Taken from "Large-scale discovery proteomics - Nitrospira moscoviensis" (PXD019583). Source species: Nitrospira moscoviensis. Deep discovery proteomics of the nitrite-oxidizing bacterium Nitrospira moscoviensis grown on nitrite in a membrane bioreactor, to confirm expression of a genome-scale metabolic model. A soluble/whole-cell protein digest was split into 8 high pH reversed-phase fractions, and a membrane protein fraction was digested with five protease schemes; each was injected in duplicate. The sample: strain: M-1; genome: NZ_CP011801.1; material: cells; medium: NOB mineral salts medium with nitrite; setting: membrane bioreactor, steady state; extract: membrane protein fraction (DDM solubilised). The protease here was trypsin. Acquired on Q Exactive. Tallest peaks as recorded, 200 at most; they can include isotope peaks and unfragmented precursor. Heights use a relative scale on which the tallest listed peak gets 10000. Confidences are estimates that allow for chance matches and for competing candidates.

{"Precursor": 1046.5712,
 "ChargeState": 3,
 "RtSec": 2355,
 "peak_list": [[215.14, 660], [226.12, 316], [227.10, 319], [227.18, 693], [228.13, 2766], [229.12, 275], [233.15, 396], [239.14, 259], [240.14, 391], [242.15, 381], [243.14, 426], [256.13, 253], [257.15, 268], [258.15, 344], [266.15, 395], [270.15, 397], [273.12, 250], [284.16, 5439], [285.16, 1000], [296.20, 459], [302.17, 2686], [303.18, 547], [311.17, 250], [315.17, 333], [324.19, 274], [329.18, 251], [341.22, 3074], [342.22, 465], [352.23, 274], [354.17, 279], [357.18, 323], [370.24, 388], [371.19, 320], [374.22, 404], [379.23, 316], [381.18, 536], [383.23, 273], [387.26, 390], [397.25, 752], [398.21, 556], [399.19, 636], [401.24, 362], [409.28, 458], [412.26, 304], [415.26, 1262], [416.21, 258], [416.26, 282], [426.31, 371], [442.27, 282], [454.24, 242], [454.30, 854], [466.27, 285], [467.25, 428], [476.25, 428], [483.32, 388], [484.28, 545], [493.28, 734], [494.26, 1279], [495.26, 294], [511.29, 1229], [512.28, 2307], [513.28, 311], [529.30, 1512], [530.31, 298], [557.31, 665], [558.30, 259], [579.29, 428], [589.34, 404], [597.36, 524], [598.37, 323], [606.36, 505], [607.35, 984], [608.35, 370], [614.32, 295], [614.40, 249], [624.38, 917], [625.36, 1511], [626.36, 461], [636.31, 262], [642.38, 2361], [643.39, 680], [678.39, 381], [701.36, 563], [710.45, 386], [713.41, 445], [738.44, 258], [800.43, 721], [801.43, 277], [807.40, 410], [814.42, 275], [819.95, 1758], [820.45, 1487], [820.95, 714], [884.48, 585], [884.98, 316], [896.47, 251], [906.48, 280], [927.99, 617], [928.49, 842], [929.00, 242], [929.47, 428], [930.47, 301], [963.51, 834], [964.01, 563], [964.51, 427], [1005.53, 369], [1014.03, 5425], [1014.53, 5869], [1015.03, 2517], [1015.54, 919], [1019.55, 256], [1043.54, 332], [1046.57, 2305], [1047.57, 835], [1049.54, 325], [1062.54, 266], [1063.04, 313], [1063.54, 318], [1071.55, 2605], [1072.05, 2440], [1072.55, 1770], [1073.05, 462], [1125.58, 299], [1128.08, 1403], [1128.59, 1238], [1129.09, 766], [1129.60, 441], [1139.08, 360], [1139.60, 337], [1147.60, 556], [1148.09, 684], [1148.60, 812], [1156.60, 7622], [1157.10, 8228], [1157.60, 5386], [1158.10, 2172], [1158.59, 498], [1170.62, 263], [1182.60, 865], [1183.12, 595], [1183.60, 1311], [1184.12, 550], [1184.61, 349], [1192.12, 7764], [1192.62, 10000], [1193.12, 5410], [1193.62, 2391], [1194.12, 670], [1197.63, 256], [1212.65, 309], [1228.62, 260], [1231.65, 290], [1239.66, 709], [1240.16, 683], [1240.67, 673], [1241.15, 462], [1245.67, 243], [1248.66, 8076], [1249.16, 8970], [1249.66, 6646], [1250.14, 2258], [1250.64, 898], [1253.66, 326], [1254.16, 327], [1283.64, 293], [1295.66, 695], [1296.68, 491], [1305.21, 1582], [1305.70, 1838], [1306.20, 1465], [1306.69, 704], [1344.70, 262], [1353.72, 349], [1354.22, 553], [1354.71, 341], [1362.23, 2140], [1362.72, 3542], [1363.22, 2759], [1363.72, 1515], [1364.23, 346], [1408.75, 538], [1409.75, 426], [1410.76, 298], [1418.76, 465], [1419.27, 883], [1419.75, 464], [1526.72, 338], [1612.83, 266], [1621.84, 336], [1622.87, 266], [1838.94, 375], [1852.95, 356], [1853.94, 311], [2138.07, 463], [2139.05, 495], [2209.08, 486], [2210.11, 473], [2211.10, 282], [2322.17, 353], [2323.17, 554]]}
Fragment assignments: [(557.31, "y5"), (614.32, "y6"), (701.36, "y7"), (800.43, "y8"), (929.47, "y9"), (819.95, "y17^2"), (884.48, "y18^2"), (927.99, "y19^2"), (963.51, "y20^2"), (1014.03, "y21^2"), (1071.55, "y22^2"), (1128.08, "y23^2"), (1156.60, "y24^2"), (1192.12, "y25^2"), (1248.66, "y26^2"), (1305.21, "y27^2"), (1362.23, "y28^2"), (1418.76, "y29^2"), (302.17, "b3"), (415.26, "b4"), (529.30, "b5"), (642.38, "b6"), (273.12, "y2-NH3"), (1125.58, "y11-NH3"), (1182.60, "y12-NH3"), (1295.66, "y13-NH3"), (1408.75, "y14-NH3"), (1005.53, "y21-NH3^2"), (1062.54, "y22-H2O^2"), (1147.60, "y24-H2O^2"), (1183.12, "y25-H2O^2"), (1183.60, "y25-NH3^2"), (1239.66, "y26-H2O^2"), (284.16, "b3-H2O"), (397.25, "b4-H2O"), (511.29, "b5-H2O"), (512.28, "b5-NH3"), (624.38, "b6-H2O"), (625.36, "b6-NH3"), (738.44, "b7-NH3"), (1353.72, "b14-NH3"), (387.26, "a4"), (1046.57, "precursor^3"), (215.14, "TL internal"), (227.18, "LL internal"), (228.13, "LN internal"), (229.12, "LD internal"), (242.15, "IAG internal"), (341.22, "LLN internal"), (357.18, "AGLD internal"), (412.26, "NIIA internal"), (442.27, "TLLN internal"), (454.30, "LLNI internal"), (285.16, "b3-H2O M+1"), (303.18, "b3 M+1"), (342.22, "LLN internal M+1"), (416.26, "b4 M+1"), (513.28, "b5-NH3 M+1"), (530.31, "b5 M+1"), (626.36, "b6-NH3 M+1"), (643.39, "b6 M+1"), (801.43, "y8 M+1"), (820.45, "y17^2 M+1"), (884.98, "y18^2 M+1"), (928.49, "y19^2 M+1"), (929.00, "y19^2 M+2"), (930.47, "y9 M+1"), (964.01, "y20^2 M+1"), (964.51, "y20^2 M+2"), (1014.53, "y21^2 M+1"), (1015.03, "y21^2 M+2"), (1015.54, "y21^2 M+3"), (1063.04, "y22-H2O^2 M+1"), (1063.54, "y22-H2O^2 M+2"), (1072.05, "y22^2 M+1"), (1072.55, "y22^2 M+2"), (1073.05, "y22^2 M+3"), (1128.59, "y23^2 M+1"), (1129.09, "y23^2 M+2"), (1129.60, "y23^2 M+3"), (1148.09, "y24-H2O^2 M+1"), (1148.60, "y24-H2O^2 M+2"), (1157.10, "y24^2 M+1"), (1157.60, "y24^2 M+2"), (1158.10, "y24^2 M+3"), (1192.62, "y25^2 M+1"), (1193.12, "y25^2 M+2"), (1193.62, "y25^2 M+3"), (1240.16, "y26-H2O^2 M+1"), (1240.67, "y26-H2O^2 M+2"), (1249.16, "y26^2 M+1"), (1249.66, "y26^2 M+2"), (1296.68, "y13-NH3 M+1"), (1305.70, "y27^2 M+1"), (1306.20, "y27^2 M+2"), (1362.72, "y28^2 M+1"), (1363.22, "y28^2 M+2"), (1363.72, "y28^2 M+3"), (1409.75, "y14-NH3 M+1"), (1410.76, "y14-NH3 M+2"), (1419.27, "y29^2 M+1")]
Leading candidate: STLLNIIAGLDTASEGGVLLGGREVSGPGLDR - 99%
Calculated mass: 3136.6728 Da | Error: +6.0 ppm | Bond coverage: 18 of 31 | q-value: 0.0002